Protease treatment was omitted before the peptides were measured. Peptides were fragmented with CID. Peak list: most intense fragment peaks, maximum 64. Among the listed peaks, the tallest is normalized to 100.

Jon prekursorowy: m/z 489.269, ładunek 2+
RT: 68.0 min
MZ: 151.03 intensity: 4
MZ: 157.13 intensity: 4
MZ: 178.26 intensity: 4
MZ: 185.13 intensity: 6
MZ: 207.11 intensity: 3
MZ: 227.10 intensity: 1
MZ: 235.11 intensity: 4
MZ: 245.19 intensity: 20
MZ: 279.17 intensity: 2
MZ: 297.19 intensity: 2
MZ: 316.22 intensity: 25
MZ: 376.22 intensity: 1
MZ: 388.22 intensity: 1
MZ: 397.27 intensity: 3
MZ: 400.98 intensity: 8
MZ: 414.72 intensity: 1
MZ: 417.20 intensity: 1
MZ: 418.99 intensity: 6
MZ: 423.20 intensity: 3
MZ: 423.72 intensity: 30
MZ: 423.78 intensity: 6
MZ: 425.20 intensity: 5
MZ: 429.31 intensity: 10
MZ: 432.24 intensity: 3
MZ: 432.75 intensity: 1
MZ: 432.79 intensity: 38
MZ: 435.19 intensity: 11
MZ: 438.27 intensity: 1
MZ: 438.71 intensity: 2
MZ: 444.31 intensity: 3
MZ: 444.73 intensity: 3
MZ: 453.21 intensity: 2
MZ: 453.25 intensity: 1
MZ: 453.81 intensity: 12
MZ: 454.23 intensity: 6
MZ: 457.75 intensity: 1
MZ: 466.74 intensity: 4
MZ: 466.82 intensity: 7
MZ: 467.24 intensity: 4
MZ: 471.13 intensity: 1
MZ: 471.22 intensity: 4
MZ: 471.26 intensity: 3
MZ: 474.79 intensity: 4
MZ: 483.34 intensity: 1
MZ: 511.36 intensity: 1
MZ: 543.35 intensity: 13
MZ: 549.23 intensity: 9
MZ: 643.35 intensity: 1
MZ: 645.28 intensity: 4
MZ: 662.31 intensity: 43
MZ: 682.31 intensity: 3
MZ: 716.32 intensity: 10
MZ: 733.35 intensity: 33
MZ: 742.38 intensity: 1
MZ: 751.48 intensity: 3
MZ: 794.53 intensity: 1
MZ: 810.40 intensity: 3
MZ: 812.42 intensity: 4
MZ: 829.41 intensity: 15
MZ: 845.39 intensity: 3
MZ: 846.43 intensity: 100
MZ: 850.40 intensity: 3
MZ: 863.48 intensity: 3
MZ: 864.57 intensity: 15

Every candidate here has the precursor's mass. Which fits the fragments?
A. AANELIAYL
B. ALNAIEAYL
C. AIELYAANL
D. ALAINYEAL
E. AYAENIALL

E - AYAENIALL. b and y ions that find a matching peak: 1 for A, 2 for B, 3 for C, 2 for D and 10 for E.

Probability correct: 98%
Assignments: 157.13 -> int. IA-28; 185.13 -> int. IA; 207.11 -> a2; 235.11 -> b2; 245.19 -> y2; 316.22 -> y3; 429.31 -> y4; 435.19 -> b4; 543.35 -> y5; 549.23 -> b5; 645.28 -> b6-17; 662.31 -> b6; 716.32 -> b7-17; 733.35 -> b7; 829.41 -> b8-17; 846.43 -> b8